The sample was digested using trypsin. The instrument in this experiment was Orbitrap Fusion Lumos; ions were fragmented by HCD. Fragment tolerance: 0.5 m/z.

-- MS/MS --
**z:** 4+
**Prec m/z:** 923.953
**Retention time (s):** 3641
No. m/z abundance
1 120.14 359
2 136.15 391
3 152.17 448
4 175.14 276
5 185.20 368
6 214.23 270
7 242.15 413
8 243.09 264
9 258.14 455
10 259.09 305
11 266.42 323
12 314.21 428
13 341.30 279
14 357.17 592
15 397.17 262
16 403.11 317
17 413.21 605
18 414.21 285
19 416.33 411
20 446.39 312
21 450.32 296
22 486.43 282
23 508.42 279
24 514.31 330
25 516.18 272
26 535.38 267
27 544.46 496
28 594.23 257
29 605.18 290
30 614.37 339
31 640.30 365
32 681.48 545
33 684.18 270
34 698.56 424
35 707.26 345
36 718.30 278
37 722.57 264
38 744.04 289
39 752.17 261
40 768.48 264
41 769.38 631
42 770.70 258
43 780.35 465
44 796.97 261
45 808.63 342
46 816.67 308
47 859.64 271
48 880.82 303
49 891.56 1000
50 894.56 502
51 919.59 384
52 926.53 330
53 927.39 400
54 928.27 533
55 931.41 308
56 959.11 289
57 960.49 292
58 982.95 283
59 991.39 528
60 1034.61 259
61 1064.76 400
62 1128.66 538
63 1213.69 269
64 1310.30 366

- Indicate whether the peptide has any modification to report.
  Yes, this peptide has carbamidomethylation on C9, carbamidomethylation on C22 and oxidation on M27.

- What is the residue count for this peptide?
  34 residues long.

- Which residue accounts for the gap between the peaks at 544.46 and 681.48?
  gap=137.02; residue=histidine (H); residue mass=137.06

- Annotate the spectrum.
  - 120.14: imm(F)
- 136.15: imm(Y)
- 152.17: y2^2
- 175.14: y1
- 185.20: b2
- 314.21: b3
- 341.30: y6^2
- 413.21: b4
- 416.33: y3
- 514.31: b5
- 544.46: y5
- 681.48: y6
- 718.30: b7
- 744.04: b14^2
- 780.35: y7
- 796.97: y14^2
- 919.59: prec-H2O^4
- 926.53: y17^2
- 927.39: y8
- 960.49: y26^3
- 991.39: y18^2
- 1310.30: y24^2

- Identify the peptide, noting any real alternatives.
  LAEVTGFPC[Carbamidomethyl]VPAEDLIEATSDC[Carbamidomethyl]GAYVM[Oxidation]VHGALKR
How sure: firm
Other possibilities: -

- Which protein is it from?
  Aspartate ammonia-lyase (aspA, Q8XDS0), residues 253 to 286.

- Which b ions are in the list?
  b2, b3, b4, b5, b7 and b14.

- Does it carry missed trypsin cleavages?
  1 missed, following K33.